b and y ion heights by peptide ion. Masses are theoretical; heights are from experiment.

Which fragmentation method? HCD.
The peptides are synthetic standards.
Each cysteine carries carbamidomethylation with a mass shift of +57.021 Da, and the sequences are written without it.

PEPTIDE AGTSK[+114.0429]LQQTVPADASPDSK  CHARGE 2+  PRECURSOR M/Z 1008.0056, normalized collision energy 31
(147.11, 0.01) (y1)
(234.14, 0.12) (y2)
(349.17, 0.02) (y3)
(446.22, 0.32) (y4)
(533.26, 0.13) (y5)
(559.28, 0.10) (b5)
(604.29, 0.13) (y6)
(672.37, 0.15) (b6)
(719.32, 0.07) (y7)
(800.43, 0.10) (b7)
(849.94, 0.02) (y15^2+)
(887.41, 1.00) (y9)
(893.45, 0.03) (y16^2+)
(928.48, 0.08) (b8)
(986.48, 0.15) (y10)
(1029.53, 0.04) (b9)
(1087.53, 0.18) (y11)
(1128.60, 0.21) (b10)
(1215.59, 0.08) (y12)
(1343.64, 0.09) (y13)
(1456.73, 0.09) (y14)

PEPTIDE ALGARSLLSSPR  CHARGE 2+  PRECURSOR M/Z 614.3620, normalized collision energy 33
(175.12, 0.52) (y1)
(185.13, 0.40) (b2)
(242.15, 0.31) (b3)
(272.17, 0.43) (y2)
(313.19, 0.06) (b4)
(359.20, 0.22) (y3)
(435.26, 0.03) (b9^2+)
(446.24, 0.48) (y4)
(458.27, 0.09) (y8^2+)
(469.29, 0.27) (b5)
(493.79, 0.06) (y9^2+)
(522.30, 0.16) (y10^2+)
(556.32, 0.07) (b6)
(559.32, 0.37) (y5)
(578.84, 0.12) (y11^2+)
(669.40, 0.18) (b7)
(672.40, 0.36) (y6)
(759.44, 0.79) (y7)
(782.49, 0.39) (b8)
(869.52, 0.36) (b9)
(956.55, 1.00) (b10)
(1053.61, 0.09) (b11)

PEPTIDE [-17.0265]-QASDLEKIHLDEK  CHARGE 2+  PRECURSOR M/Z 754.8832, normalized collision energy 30
(147.11, 0.32) (y1)
(183.08, 0.06) (b2)
(270.11, 0.08) (b3)
(276.16, 1.00) (y2)
(385.14, 1.00) (b4)
(391.18, 0.62) (y3)
(441.76, 0.06) (y7^2+)
(498.22, 0.44) (b5)
(503.25, 0.15) (b9^2+)
(504.27, 0.47) (y4)
(506.28, 0.06) (y8^2+)
(559.80, 0.04) (b10^2+)
(562.82, 0.45) (y9^2+)
(617.31, 0.46) (b11^2+)
(620.33, 0.10) (y10^2+)
(627.26, 0.22) (b6)
(641.33, 0.75) (y5)
(663.85, 0.14) (y11^2+)
(681.83, 0.30) (b12^2+)
(754.41, 0.57) (y6)
(868.44, 0.39) (b8)
(882.50, 0.42) (y7)
(1005.50, 0.25) (b9)
(1011.55, 0.31) (y8)
(1118.58, 0.17) (b10)
(1124.63, 0.07) (y9)
(1233.61, 0.48) (b11)
(1239.66, 0.02) (y10)
(1362.65, 0.10) (b12)

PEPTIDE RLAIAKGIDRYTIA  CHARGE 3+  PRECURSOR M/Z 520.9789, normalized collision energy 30
(203.14, 0.19) (y2)
(327.23, 0.04) (b6^2+)
(341.23, 0.11) (b3)
(355.74, 0.18) (b7^2+)
(412.28, 0.06) (b8^2+)
(454.31, 0.43) (b4)
(469.79, 0.09) (b9^2+)
(518.79, 0.21) (y9^2+)
(525.35, 0.98) (b5)
(547.84, 0.09) (b10^2+)
(554.31, 0.04) (y10^2+)
(623.35, 0.15) (y5)
(629.37, 0.22) (b11^2+)
(653.45, 0.31) (b6)
(679.90, 0.96) (b12^2+)
(736.44, 0.38) (b13^2+)
(738.38, 0.36) (y6)
(851.46, 0.14) (y7)
(908.48, 1.00) (y8)
(1036.58, 0.10) (y9)

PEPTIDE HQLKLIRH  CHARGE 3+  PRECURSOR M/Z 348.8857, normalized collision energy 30
(156.08, 0.45) (y1)
(213.13, 0.04) (y3^2+)
(266.12, 0.98) (b2)
(269.68, 0.12) (y4^2+)
(310.70, 0.19) (b5^2+)
(312.18, 0.31) (y2)
(333.72, 0.06) (y5^2+)
(379.21, 0.31) (b3)
(425.26, 1.00) (y3)
(445.29, 0.16) (b7^2+)
(454.30, 0.20) (y7^2+)
(507.30, 0.13) (b4)
(538.35, 0.84) (y4)
(666.44, 0.13) (y5)

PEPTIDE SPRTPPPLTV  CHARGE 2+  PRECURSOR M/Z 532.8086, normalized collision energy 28
(118.09, 0.04) (y1)
(219.13, 0.66) (y2)
(270.15, 0.11) (b5^2+)
(318.68, 0.40) (b6^2+)
(341.19, 0.01) (b3)
(367.20, 0.52) (b7^2+)
(423.75, 0.22) (b8^2+)
(429.27, 0.02) (y4)
(442.24, 0.07) (b4)
(474.27, 0.36) (b9^2+)
(526.32, 0.03) (y5)
(539.29, 0.01) (b5)
(623.38, 0.03) (y6)
(636.35, 0.05) (b6)
(846.48, 1.00) (b8)
(947.53, 0.09) (b9)

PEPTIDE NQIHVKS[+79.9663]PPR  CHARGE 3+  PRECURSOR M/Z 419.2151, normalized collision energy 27
(175.12, 0.19) (y1)
(185.12, 0.16) (y3^2+)
(243.11, 0.25) (b2)
(272.17, 0.19) (y2)
(332.66, 0.10) (y5^2+)
(356.19, 0.13) (b3)
(369.22, 1.00) (y3)
(382.20, 0.15) (y6^2+)
(450.73, 0.64) (y7^2+)
(493.25, 0.05) (b4)
(507.27, 0.58) (y8^2+)
(536.22, 0.11) (y4)
(571.30, 0.12) (y9^2+)
(592.32, 0.04) (b5)
(664.32, 0.08) (y5)
(720.42, 0.04) (b6)
(763.39, 0.14) (y6)

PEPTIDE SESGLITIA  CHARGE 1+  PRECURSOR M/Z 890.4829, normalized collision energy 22
(203.14, 0.03) (y2)
(304.19, 0.03) (y3)
(361.14, 0.03) (b4)
(417.27, 0.16) (y4)
(474.22, 0.50) (b5)
(530.35, 0.02) (y5)
(587.30, 1.00) (b6)
(674.41, 0.07) (y7)
(688.35, 0.90) (b7)
(801.44, 0.84) (b8)

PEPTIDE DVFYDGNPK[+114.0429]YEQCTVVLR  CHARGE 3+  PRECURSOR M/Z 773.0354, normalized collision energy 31
(175.12, 0.08) (y1)
(215.10, 0.31) (b2)
(288.20, 0.09) (y2)
(362.17, 0.13) (b3)
(387.27, 0.12) (y3)
(486.34, 0.07) (y4)
(587.39, 0.10) (y5)
(705.36, 0.03) (y10^2+)
(747.42, 0.16) (y6)
(753.89, 1.00) (y11^2+)
(810.91, 0.03) (y12^2+)
(839.42, 0.03) (y13^2+)
(875.48, 0.15) (y7)
(896.94, 0.05) (y14^2+)
(978.47, 0.07) (y15^2+)
(1004.52, 0.20) (y8)
(1052.00, 0.03) (y16^2+)
(1167.58, 0.25) (y9)
(1409.72, 0.02) (y10)
(1506.77, 0.07) (y11)

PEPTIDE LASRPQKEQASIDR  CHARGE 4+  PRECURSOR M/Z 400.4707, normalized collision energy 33
(175.12, 0.47) (y1)
(185.13, 0.07) (b2)
(202.12, 0.01) (y3^2+)
(245.63, 0.02) (y4^2+)
(290.15, 0.19) (y2)
(345.18, 0.01) (y6^2+)
(391.21, 0.08) (y10^3+)
(403.23, 0.20) (y3)
(443.24, 0.03) (y11^3+)
(472.25, 0.37) (y12^3+)
(473.75, 0.04) (y8^2+)
(490.26, 1.00) (y4)
(495.93, 0.91) (y13^3+)
(537.78, 0.01) (y9^2+)
(561.30, 0.78) (y5)
(586.31, 0.10) (y10^2+)
(664.36, 0.02) (y11^2+)
(689.36, 0.40) (y6)
(707.87, 0.06) (y12^2+)
(818.40, 0.17) (y7)
(946.50, 0.04) (y8)

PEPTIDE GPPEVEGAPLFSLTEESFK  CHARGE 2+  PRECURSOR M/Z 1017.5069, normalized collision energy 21
(147.11, 0.02) (y1)
(155.08, 0.14) (b2)
(252.13, 0.03) (b3)
(294.18, 0.02) (y2)
(381.18, 0.14) (b4)
(480.25, 0.35) (b5)
(510.26, 0.04) (y4)
(609.29, 0.34) (b6)
(639.30, 0.04) (y5)
(666.31, 0.14) (b7)
(737.35, 0.88) (b8)
(740.35, 0.07) (y6)
(827.42, 0.01) (y15^2+)
(834.40, 0.02) (b9)
(853.43, 0.02) (y7)
(940.46, 0.25) (y8)
(947.48, 0.06) (b10)
(989.00, 0.06) (y18^2+)
(1087.53, 0.07) (y9)
(1094.55, 0.08) (b11)
(1181.58, 0.02) (b12)
(1200.61, 0.01) (y10)
(1294.67, 0.03) (b13)
(1297.67, 1.00) (y11)
(1368.70, 0.11) (y12)
(1395.72, 0.02) (b14)
(1425.73, 0.36) (y13)
(1524.76, 0.01) (b15)
(1554.77, 0.30) (y14)
(1653.84, 0.09) (y15)
(1782.88, 0.02) (y16)
(1879.93, 0.14) (y17)

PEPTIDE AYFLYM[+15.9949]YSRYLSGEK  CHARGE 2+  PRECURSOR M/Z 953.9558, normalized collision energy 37
(147.11, 0.20) (y1)
(235.11, 1.00) (b2)
(276.16, 0.04) (y2)
(333.18, 0.16) (y3)
(382.18, 0.75) (b3)
(420.21, 0.28) (y4)
(495.26, 0.12) (b4)
(533.29, 0.06) (y5)
(625.30, 0.02) (y10^2+)
(658.32, 0.02) (b5)
(696.36, 0.07) (y6)
(706.83, 0.01) (y11^2+)
(763.37, 0.02) (y12^2+)
(836.91, 0.02) (y13^2+)
(852.46, 0.08) (y7)
(939.49, 0.19) (y8)
(1102.55, 0.25) (y9)
(1211.56, 0.02) (b9)
(1249.59, 0.07) (y10)
(1412.65, 0.07) (y11)
(1525.74, 0.01) (y12)

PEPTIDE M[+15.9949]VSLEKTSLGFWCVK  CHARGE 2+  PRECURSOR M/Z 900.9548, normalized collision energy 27
(247.11, 0.17) (b2)
(406.21, 0.17) (y3)
(592.29, 0.17) (y4)
(777.90, 0.33) (y13^2+)
(796.38, 0.33) (y6)
(892.44, 1.00) (b8)
(996.50, 0.33) (y8)
(1097.54, 0.50) (y9)
(1225.64, 0.33) (y10)
(1354.68, 0.17) (y11)